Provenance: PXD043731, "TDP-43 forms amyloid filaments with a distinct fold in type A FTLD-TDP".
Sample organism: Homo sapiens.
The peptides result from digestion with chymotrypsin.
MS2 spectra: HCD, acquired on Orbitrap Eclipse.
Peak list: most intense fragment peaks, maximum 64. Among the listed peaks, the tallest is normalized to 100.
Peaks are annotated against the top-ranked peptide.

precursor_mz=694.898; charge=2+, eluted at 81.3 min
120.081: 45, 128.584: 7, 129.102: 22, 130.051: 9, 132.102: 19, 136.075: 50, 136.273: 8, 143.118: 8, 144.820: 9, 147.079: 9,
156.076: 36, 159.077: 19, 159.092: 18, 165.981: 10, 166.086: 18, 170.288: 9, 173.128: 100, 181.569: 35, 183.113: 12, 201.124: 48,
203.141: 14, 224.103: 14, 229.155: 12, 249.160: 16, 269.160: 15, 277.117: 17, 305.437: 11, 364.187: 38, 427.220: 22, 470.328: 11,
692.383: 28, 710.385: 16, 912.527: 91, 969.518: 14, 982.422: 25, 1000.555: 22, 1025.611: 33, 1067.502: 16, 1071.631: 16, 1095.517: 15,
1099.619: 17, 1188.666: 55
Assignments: y1 (132.102) | y2 (203.141) | y9 (912.527) | y10 (1025.611) | y11 (1188.666) | b2 (201.124) | b3 (364.187) | b9 (1000.555) | b10 (1099.619) | b2-H2O (183.113) | a2 (173.128) | a10 (1071.631) | int. SA (159.077) | Imm-Y (136.075)
Shortlist:
#1 SIYIPRGVNVSAL | 99%
Monoisotopic mass: 1387.7823 Da
Taxon: Homo sapiens
Observed mass: 1387.781 Da
Peptide ends: one end was not made by the enzyme
Residues whose order the peaks leave open: S1-I2, P5-N9